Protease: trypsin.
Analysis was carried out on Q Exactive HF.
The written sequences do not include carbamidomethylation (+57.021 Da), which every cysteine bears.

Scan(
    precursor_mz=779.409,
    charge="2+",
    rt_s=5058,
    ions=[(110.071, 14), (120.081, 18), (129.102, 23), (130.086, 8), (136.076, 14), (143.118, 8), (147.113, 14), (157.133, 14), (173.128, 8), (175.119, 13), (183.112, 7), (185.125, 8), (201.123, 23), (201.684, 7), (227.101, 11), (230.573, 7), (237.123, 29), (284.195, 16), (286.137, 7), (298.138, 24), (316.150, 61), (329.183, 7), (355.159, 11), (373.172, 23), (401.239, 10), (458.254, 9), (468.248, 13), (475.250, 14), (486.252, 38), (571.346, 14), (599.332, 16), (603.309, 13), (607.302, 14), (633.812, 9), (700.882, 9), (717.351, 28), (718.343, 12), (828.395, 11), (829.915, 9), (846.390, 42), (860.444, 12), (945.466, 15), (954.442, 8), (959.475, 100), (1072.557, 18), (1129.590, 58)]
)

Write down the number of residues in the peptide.
It contains 14 residues.

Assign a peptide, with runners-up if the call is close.
LSDLGILENQEQAK - 0.99

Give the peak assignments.
147.113 y1, 475.250 y4, 603.309 y5, 717.351 y6, 846.390 y7, 959.475 y8, 1072.557 y9, 1129.590 y10, 201.123 b2, 316.150 b3, 486.252 b5, 599.332 b6, 129.102 y1-18, 130.086 y1-17, 329.183 y3-17, 183.112 b2-18, 298.138 b3-18, 468.248 b5-18, 173.128 a2, 571.346 a6, 284.195 internal LGI, 286.137 internal DLG, 373.172 internal SDLG

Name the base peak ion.
Assignment for m/z 959.475: y8, i.e. the last 8 residues (LENQEQAK), charge 1+.

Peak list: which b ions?
b2, b3, b5 and b6.

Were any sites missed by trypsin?
No site was missed.